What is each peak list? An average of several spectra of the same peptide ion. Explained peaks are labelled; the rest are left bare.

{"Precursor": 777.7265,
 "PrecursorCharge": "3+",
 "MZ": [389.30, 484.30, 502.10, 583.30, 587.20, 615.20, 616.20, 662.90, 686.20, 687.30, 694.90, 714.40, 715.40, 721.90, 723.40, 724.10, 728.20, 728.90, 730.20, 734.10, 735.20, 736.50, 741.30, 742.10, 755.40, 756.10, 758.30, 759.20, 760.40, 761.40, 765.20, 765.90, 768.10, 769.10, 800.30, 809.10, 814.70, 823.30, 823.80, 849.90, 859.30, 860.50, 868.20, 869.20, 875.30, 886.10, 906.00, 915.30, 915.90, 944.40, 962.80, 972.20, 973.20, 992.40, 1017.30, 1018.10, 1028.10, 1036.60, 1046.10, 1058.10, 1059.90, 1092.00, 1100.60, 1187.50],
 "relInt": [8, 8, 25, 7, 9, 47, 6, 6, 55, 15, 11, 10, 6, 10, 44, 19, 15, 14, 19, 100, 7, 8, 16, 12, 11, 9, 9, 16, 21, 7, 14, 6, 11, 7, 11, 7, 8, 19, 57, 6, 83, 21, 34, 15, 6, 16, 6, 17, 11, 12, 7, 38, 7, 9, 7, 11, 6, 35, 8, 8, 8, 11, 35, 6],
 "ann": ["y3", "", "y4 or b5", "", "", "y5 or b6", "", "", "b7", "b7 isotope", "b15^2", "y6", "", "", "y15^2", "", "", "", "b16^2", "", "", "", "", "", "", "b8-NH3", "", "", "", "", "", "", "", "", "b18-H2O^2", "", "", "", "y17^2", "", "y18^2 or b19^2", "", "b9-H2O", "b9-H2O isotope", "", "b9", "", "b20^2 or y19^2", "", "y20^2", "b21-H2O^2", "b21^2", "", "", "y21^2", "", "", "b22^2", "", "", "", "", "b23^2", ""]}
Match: Q[Gln->pyro-Glu]GEFGLASIC[Carbamidomethyl]NGGGGASAVLIEKL, probable
Mods: cyclisation to pyroglutamate on Q1 and carbamidomethylation on C10
Chemical formula: C101H163N27O34S
Explained intensity: 55%
Bond coverage: 10 of 23
Protein match: Acetyl-CoA acetyltransferase, mitochondrial (Acat1, P17764)
Position in protein: 401-424
Species: Rattus norvegicus

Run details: The sample was obtained from Rattus norvegicus. The fragmentation method was CID. The fragment scans are low resolution (about ±0.5 m/z).